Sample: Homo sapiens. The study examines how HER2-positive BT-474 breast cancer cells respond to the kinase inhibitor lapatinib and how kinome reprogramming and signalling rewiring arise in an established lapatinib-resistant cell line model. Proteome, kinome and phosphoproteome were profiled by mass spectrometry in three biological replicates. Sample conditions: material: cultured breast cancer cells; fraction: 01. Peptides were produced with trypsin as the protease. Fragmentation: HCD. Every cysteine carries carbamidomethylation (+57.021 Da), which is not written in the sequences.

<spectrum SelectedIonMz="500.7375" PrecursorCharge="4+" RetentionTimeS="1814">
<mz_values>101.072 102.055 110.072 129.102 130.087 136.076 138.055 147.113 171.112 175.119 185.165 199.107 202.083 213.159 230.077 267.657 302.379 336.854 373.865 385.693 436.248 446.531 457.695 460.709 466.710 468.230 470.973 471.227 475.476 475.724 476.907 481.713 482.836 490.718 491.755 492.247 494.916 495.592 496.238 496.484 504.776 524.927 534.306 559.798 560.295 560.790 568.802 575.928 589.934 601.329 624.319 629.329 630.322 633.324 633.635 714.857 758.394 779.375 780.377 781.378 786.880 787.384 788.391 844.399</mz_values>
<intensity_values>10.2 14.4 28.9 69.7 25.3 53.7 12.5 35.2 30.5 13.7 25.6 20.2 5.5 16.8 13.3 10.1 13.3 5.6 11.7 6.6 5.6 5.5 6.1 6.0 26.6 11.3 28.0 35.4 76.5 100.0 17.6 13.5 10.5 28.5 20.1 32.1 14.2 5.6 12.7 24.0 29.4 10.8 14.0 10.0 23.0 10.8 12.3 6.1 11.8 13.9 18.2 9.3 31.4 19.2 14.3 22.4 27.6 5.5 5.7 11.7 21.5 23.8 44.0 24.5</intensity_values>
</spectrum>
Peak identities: 147.113 y1+ | 534.306 y4+ | 267.657 y4++ | 758.394 y6+ | 436.248 y7++ | 504.776 y8++ | 336.854 y8+++ | 568.802 y9++ | 633.324 y10++ | 714.857 y11++ | 476.907 y11+++ | 786.880 y13++ | 524.927 y13+++ | 844.399 y14++ | 633.635 y16+++ | 475.476 y16++++ | 199.107 b2+ | 129.102 y1-H2O+ | 130.087 y1-NH3+ | 559.798 y9-H2O++ | 560.295 y9-NH3++ | 624.319 y10-H2O++ | 171.112 a2+ | 496.238 prec-H2O++++ | 496.484 prec-NH3++++ | 101.072 Imm-Q | 102.055 Imm-E | 110.072 Imm-H | 136.076 Imm-Y | 475.724 y16++++ isotope | 787.384 y13++ isotope
ID: TPNDGSYEQHISHMQKK (almost certain)
Modified residues: none | Calculated mass: 1998.9218 Da | Precursor mass error: -0.4 ppm | Neutral mass: 1998.921 Da | Residues the ladder does not order: G5-S6, S12-H13, M14-K16